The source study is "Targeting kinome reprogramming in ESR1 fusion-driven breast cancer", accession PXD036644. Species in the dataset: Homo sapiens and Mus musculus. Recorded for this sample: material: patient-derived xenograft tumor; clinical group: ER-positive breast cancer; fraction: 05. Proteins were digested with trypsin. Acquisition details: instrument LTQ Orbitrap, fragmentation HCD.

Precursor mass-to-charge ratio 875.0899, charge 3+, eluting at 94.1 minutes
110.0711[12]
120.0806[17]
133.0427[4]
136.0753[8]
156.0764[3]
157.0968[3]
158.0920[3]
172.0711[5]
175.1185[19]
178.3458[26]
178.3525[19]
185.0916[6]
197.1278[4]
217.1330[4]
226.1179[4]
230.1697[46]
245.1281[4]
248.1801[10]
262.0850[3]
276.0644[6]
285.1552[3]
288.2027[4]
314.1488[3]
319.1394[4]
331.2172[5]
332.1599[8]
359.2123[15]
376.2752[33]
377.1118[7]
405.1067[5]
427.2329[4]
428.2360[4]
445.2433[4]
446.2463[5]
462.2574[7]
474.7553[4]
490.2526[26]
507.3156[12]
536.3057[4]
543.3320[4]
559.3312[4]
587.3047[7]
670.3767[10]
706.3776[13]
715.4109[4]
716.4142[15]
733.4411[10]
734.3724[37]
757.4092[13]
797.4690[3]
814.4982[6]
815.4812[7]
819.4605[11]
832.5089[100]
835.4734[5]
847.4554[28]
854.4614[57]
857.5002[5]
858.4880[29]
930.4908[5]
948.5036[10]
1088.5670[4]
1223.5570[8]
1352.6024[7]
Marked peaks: 376.28 y1; 507.32 y2; 670.38 y3; 757.41 y4; 854.46 y5; 359.21 b1; 490.25 b2; 587.30 b3; 734.37 b4; 847.46 b5; 948.50 b6; 1223.56 b8; 1352.60 b9; 930.49 b6-H2O; 331.22 a1; 462.26 a2; 706.38 a4; 819.46 a5; 319.14 internal FNG; 377.11 internal TC(cam)D; 405.11 internal C(cam)DE; 120.08 F immonium; 133.04 C(cam) immonium; 136.08 Y immonium; 230.17 cleaved tag
Ranked matches:
#1 (tmt)-EMPFITC(cam)DEFNGVPSYMK(tmt) (0.99)
Chemical formula: C112[13C]8H181N23[15N]2O34S3
Mass error: -3.6 ppm
Intensity explained: 52%
Bond coverage: 13 of 17
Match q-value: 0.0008
From protein: SKA complex subunit 1 (SKA1, Q96BD8)
Precursor neutral mass: 2622.248 Da